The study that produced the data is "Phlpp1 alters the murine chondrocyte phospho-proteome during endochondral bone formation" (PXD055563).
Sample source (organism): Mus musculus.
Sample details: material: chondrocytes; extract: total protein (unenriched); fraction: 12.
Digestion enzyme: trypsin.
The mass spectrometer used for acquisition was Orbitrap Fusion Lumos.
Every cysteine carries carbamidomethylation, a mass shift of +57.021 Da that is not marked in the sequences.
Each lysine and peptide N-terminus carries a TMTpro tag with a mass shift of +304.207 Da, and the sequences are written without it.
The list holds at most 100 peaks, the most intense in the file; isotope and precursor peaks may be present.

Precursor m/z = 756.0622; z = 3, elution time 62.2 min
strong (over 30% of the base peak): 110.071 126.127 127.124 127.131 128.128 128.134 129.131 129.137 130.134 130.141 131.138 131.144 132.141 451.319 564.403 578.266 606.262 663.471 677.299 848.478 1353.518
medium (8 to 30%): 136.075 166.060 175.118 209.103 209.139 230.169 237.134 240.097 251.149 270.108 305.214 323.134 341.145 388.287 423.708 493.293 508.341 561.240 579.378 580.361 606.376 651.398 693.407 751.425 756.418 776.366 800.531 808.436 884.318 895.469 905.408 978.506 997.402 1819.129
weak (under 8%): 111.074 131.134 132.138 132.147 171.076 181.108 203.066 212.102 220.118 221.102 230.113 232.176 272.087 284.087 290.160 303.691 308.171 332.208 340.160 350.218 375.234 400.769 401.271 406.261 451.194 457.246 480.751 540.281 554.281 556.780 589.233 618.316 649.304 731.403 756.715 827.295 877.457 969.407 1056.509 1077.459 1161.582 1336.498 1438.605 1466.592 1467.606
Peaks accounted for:
126.13  reporter
127.12  reporter
127.13  reporter
128.13  reporter
128.13  reporter
129.13  reporter
129.14  reporter
130.13  reporter
130.14  reporter
131.13  reporter
131.14  reporter
131.14  reporter
132.14  reporter
132.14  reporter
132.15  reporter
136.08  imm Y
270.11  internal PGD
305.21  cleaved tag
341.15  internal PGDA
406.26  b1
451.32  y1
493.29  b2
508.34  y2
579.38  y3
606.38  b3
693.41  b4
751.43  y5
808.44  b5
848.48  y6
877.46  b6-H2O
895.47  b6
978.51  b7-H2O
Rank 1: TSLSDSTTSAYPGDAGK 99%
Modified residues: only the fixed ones
Formula: C84[13C]14H158N20[15N]4O36
Share of listed intensity explained: 56%
Bonds covered: 11 of 16
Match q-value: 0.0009
Protein's organism: Mus musculus
Order not shown by the fragments: T7-Y11, G13-D14